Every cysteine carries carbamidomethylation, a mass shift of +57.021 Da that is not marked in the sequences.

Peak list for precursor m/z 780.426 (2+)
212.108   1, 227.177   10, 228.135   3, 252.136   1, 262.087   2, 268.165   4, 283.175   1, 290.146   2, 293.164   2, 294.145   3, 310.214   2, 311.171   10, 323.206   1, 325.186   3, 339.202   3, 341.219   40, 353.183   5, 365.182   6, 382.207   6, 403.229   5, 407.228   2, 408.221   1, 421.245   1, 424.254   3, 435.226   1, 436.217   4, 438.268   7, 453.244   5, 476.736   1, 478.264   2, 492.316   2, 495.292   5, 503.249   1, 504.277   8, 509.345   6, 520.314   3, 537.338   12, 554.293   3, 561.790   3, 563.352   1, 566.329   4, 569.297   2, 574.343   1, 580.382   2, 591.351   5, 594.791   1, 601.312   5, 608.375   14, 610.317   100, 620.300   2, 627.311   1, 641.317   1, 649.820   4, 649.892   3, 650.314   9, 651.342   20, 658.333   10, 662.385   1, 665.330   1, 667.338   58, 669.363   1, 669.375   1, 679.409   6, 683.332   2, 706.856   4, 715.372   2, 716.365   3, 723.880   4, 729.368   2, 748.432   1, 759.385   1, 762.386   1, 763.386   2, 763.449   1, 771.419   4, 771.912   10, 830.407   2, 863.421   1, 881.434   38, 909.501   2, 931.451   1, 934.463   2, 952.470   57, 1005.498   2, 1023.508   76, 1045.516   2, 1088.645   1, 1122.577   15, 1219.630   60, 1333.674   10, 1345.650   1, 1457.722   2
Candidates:
- ILNPVAATEFTLDR (firm, 99%)
Modifications: none | Molecular formula: C70H114N18O22 | Theoretical neutral mass: 1558.8355 Da | Backbone bonds with an ion: 11 of 13 | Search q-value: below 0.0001 | Measured neutral mass: 1558.837 Da
Explained peaks: 290.146 -> y2 +DR, 403.229 -> y3 +L, 504.277 -> y4 +T, 651.342 -> y5 +F, 881.434 -> y7 +TE, 952.470 -> y8 +A, 476.736 -> y8++, 1023.508 -> y9 +A, 1122.577 -> y10 +V, 561.790 -> y10++, 1219.630 -> y11 +P, 610.317 -> y11++, 1333.674 -> y12 +N, 667.338 -> y12++, 723.880 -> y13++ +L, 227.177 -> b2 +IL, 341.219 -> b3 +N, 438.268 -> b4 +P, 537.338 -> b5 +V, 608.375 -> b6 +A, 679.409 -> b7 +A, 909.501 -> b9 +TE, 863.421 -> y7-H2O, 934.463 -> y8-H2O, 1005.498 -> y9-H2O, 503.249 -> y9-H2O++, 601.312 -> y11-H2O++, 658.333 -> y12-H2O++, 715.372 -> y13-NH3++, 323.206 -> b3-H2O, 421.245 -> b4-NH3, 520.314 -> b5-NH3, 591.351 -> b6-NH3, 662.385 -> b7-NH3, 509.345 -> a5, 580.382 -> a6, 771.419 -> precursor-H2O++, 771.912 -> precursor-NH3++, 228.135 -> int(LN), 268.165 -> int(PVA), 311.171 -> int(NPV), 325.186 -> int(LNP), 339.202 -> int(PVAA), 382.207 -> int(NPVA), 424.254 -> int(LNPV)

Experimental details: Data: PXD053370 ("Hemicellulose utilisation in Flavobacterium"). The sample was prepared from Flavobacterium sp. F52. Experimental condition: material: whole cells; medium: minimal A medium with glucose. The protein sample was treated with trypsin for digestion. Data acquired on Orbitrap Fusion.